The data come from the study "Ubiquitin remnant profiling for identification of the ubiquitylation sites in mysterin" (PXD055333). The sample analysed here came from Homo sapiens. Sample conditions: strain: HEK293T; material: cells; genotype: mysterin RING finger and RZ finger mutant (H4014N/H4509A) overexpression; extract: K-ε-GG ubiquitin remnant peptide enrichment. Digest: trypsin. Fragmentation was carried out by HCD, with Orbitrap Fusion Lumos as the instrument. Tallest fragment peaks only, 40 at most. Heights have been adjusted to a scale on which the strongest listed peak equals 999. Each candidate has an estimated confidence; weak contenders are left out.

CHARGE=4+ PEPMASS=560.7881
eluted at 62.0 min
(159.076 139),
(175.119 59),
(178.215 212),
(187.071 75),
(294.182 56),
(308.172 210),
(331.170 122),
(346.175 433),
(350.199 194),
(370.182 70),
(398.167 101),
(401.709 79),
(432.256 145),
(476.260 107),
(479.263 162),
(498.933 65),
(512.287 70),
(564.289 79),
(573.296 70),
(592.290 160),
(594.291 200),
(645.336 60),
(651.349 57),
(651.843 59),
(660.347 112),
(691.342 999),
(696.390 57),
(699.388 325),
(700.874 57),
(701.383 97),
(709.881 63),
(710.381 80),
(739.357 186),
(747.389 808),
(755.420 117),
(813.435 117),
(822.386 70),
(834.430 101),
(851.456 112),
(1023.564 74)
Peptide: IGHPAPNFK[+114.0429]ATAVMPDGQFK (very likely, 90%)
Mods: a diglycine remnant of ubiquitin on K9
Theoretical neutral mass: 2239.1208 Da
Mass error: +1.1 ppm
Protein: Peroxiredoxin-1 (PRDX1, Q06830)
Protein positions: 8-27
Stretches of unproven order: I1-H3, P4-A5, P6-F8, K9-A12, G17-Q18, F19-K20
Peaks accounted for: 294.182 is y2, 308.172 is b3, 346.175 is y6(2+), 398.167 is internal-PDGQ, 476.260 is b5, 479.263 is y4, 594.291 is y5, 651.349 is b12-H2O(2+), 660.347 is b12(2+), 691.342 is y6, 700.874 is b13-H2O(2+), 709.881 is b13(2+), 710.381 is b13(2+) 13C, 822.386 is y7, 834.430 is b8